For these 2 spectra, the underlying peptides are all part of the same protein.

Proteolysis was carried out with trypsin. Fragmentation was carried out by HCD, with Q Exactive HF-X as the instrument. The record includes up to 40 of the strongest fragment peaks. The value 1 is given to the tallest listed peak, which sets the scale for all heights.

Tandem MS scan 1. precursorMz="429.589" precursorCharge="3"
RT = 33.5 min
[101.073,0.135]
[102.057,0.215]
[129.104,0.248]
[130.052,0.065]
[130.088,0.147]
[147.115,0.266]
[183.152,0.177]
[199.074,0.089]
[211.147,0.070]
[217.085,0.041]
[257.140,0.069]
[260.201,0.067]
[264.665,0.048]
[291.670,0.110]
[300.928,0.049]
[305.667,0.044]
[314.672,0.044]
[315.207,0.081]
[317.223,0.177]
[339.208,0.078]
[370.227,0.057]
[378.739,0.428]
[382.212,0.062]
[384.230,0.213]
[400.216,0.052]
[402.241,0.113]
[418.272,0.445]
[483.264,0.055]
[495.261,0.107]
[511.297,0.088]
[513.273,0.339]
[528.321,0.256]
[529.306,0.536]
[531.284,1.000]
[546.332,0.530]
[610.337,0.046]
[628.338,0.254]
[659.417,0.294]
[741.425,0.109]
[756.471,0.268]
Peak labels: 147.115 [y1 +K], 260.201 [y2 +L], 317.223 [y3 +G], 418.272 [y4 +T], 546.332 [y5 +Q], 659.417 [y6 +L], 756.471 [y7 +P], 378.739 [y7++], 315.207 [b3 +KSV], 402.241 [b4 +S], 531.284 [b5 +E], 628.338 [b6 +P], 314.672 [b6++], 741.425 [b7 +L], 129.104 [y1-H2O], 130.088 [y1-NH3], 528.321 [y5-H2O], 529.306 [y5-NH3], 264.665 [y5-H2O++], 370.227 [y7-NH3++], 384.230 [b4-H2O], 513.273 [b5-H2O], 257.140 [b5-H2O++], 305.667 [b6-H2O++], 183.152 [internal PL-CO], 199.074 [internal SE-H2O], 211.147 [internal PL], 217.085 [internal SE], 339.208 [internal PLQ], 101.073 [imm(Q)], 102.057 [imm(E)]
Proposed sequence: KSVSEPLQTGLK
How sure: 0.99

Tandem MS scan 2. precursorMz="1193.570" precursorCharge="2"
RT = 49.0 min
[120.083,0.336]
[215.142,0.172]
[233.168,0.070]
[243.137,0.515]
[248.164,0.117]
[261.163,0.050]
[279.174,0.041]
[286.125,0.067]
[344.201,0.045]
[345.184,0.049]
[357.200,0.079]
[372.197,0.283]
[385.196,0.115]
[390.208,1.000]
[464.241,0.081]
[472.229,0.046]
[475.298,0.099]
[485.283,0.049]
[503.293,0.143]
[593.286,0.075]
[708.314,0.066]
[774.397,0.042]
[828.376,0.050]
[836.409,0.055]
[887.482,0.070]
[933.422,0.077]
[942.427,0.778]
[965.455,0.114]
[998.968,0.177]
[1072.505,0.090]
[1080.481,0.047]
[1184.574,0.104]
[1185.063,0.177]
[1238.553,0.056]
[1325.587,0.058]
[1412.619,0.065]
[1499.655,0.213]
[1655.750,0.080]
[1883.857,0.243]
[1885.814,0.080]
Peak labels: 248.164 [y2 +TK], 464.241 [y4 +SE], 593.286 [y5 +E], 708.314 [y6 +D], 836.409 [y7 +K], 965.455 [y8 +E], 1080.481 [y9 +D], 1238.553 [y11 +SA], 1325.587 [y12 +S], 1412.619 [y13 +S], 1883.857 [y18], 942.427 [y18++], 998.968 [y19++ +L], 1072.505 [y20++ +F], 243.137 [b2 +EI], 390.208 [b3 +F], 503.293 [b4 +L], 933.422 [y18-H2O++], 372.197 [b3-H2O], 485.283 [b4-H2O], 215.142 [a2], 475.298 [a4], 1185.063 [precursor-NH3++], 233.168 [internal IF-CO], 261.163 [internal IF], 345.184 [internal VASS], 472.229 [internal PM[Oxidation]GVA], 120.083 [imm(F)]
Proposed sequence: EIFLPM[Oxidation]GVASSSADEKDESETK
How sure: 0.99

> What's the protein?
ATP synthase subunit alpha (atpA, A0A2R7ZYM2, Carnobacterium divergens).

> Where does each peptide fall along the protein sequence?
KSVSEPLQTGLK (140-151), EIFLPMGVASSSADEKDESETK (496-517).

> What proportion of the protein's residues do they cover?
That is 34 of 517 residues, so 7%.